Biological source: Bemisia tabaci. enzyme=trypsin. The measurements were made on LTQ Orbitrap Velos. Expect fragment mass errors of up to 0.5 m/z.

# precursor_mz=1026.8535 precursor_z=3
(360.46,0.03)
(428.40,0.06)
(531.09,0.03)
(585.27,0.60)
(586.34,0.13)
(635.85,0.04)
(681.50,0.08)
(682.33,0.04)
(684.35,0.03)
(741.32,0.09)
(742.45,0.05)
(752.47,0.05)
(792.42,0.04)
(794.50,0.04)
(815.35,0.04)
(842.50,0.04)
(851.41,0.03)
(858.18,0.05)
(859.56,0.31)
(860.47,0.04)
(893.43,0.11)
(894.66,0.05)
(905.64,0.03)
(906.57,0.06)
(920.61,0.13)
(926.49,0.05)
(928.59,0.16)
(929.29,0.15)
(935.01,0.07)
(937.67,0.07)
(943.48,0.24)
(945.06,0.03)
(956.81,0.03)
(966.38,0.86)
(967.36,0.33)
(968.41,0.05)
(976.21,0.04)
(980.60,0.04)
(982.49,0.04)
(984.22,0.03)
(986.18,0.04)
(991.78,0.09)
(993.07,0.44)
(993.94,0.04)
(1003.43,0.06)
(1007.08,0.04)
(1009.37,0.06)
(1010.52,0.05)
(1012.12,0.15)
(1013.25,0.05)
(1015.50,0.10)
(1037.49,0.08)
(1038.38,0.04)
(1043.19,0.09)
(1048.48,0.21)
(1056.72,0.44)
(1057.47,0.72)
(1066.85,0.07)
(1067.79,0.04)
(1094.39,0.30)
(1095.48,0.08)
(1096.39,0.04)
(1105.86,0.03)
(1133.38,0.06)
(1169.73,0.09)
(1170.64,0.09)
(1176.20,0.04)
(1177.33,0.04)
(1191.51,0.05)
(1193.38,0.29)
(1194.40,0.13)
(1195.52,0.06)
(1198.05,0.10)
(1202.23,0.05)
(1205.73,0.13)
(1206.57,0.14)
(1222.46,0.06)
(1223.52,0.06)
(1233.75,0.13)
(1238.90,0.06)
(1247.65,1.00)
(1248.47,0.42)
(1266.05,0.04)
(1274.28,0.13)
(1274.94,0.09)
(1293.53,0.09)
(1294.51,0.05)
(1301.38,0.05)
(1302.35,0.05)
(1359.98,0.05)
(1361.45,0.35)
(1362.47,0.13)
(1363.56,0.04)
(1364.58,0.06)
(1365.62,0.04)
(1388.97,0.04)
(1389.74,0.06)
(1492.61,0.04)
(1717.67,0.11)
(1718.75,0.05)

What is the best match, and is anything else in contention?
GPFTQHFIQHPAPQQAAQGAPQGVPQGQR (99%)

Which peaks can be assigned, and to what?
y5 = 585.27, y6 = 684.35, y7 = 741.32, y9 = 966.38, y10 = 1037.49, y11 = 1094.39, y12 = 1222.46, y13 = 1293.53, y14 = 1364.58, y15 = 1492.61, y17 = 1717.67, y17(2+) = 859.56, y19(2+) = 943.48, y20(2+) = 1012.12, y23(2+) = 1206.57, y24(2+) = 1274.94, b5 = 531.09, b7 = 815.35, b10 = 1193.38, b12 = 1361.45, b16(2+) = 893.43, b17(2+) = 929.29, b18(2+) = 993.07, b20(2+) = 1057.47, b22(2+) = 1169.73, b23(2+) = 1198.05, b24(2+) = 1247.65, b12(2+) or b19(3+) = 681.50, b20-NH3(2+) or b20-H2O(2+) = 1048.48, y5 13C = 586.34, y7 13C = 742.45, y9 13C = 967.36, y11 13C = 1095.48, b10 13C = 1194.40, y13 13C = 1294.51, b12 13C = 1362.47, y14 13C = 1365.62, y17 13C = 1718.75

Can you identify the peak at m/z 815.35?
The peak at m/z 815.35 comes from b7, that is, the first 7 residues (GPFTQHF), charge 1+.

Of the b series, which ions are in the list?
b5, b7, b10, b12, b16, b17, b18, b20, b22, b23 and b24.